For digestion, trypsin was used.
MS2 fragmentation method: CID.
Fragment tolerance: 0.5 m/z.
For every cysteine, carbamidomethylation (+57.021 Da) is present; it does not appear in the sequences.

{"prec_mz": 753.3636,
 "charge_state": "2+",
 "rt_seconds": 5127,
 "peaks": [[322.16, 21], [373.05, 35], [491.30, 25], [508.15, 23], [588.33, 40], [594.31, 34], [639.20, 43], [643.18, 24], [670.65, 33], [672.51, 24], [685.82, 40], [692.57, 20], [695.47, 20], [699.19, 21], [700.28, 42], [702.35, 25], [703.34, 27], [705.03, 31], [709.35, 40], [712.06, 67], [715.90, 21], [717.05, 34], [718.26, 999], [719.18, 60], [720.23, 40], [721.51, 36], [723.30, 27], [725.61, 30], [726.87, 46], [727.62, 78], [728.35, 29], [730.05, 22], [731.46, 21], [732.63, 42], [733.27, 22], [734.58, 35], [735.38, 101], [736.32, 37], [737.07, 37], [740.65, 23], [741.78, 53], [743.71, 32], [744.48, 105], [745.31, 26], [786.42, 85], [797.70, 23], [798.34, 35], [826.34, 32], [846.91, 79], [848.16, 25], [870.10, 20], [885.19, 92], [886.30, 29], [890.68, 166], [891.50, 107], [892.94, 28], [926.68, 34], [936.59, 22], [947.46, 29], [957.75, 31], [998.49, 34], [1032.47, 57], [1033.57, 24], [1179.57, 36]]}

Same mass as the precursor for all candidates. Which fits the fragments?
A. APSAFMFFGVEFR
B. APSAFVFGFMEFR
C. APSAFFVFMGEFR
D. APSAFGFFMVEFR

APSAFFVFMGEFR, labeled C. Matches (b and y ions) = 4 for A, 6 for B, 10 for C and 4 for D.

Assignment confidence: 99%
Ion assignments:
322.16 y2
508.15 y4
639.20 y5
702.35 b7-H2O
718.26 y12(2+)
744.48 precursor-H2O(2+)
786.42 y6
885.19 y7
886.30 y7 isotope
998.49 b9
1032.47 y8
1033.57 y8 isotope
1179.57 y9